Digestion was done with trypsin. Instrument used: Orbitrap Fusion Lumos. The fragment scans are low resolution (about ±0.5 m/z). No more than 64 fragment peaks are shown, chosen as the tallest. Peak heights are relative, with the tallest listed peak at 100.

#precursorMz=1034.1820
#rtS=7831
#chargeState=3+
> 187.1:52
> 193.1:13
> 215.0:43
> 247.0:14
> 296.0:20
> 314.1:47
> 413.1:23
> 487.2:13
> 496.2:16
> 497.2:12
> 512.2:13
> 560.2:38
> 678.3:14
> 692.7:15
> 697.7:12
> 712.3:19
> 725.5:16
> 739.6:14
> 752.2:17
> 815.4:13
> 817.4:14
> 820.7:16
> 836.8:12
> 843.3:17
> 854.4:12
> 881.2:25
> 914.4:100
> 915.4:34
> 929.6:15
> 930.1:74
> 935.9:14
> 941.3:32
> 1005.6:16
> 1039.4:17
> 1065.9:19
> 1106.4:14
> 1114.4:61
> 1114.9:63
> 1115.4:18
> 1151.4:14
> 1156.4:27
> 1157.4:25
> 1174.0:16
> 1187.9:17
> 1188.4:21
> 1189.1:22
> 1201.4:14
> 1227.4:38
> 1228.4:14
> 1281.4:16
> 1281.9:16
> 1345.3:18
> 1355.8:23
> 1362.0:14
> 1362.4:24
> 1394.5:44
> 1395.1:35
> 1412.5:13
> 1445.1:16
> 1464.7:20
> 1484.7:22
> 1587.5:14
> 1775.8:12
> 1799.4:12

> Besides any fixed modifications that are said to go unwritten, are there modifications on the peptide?
Yes. Modification list: oxidation on M8.

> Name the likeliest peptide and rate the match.
DVVPESVM(ox)PSYPWLEKAELPTNDIQAR - 0.99

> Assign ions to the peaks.
487.2 y4; 817.4 y7; 914.4 y8; 1156.4 y10; 1227.4 y11; 678.3 y12++; 1484.7 y13; 941.3 y16++; 1065.9 y18++; 1114.9 y19++; 1188.4 y20++; 1281.4 y22++; 854.4 y22+++; 1394.5 y24++; 930.1 y24+++; 215.0 b2; 314.1 b3; 752.2 b13++; 296.0 b3-H2O; 1039.4 b10-H2O; 187.1 a2; 512.2 a5; 1355.8 y12 or b24-NH3++; 915.4 y8 isotope; 1228.4 y11 isotope

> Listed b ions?
b2, b3 and b13.

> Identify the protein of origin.
Cbb3-type cytochrome oxidase, monoheme subunit II (ccoO, Q0K9A7), residues 136 to 162.

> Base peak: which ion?
At m/z 914.4: y8, corresponding to the last 8 residues (PTNDIQAR), charge 1+.

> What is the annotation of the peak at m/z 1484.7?
Ion: y13. m/z: 1484.7. Corresponds to the last 13 residues (EKAELPTNDIQAR), charge 1+.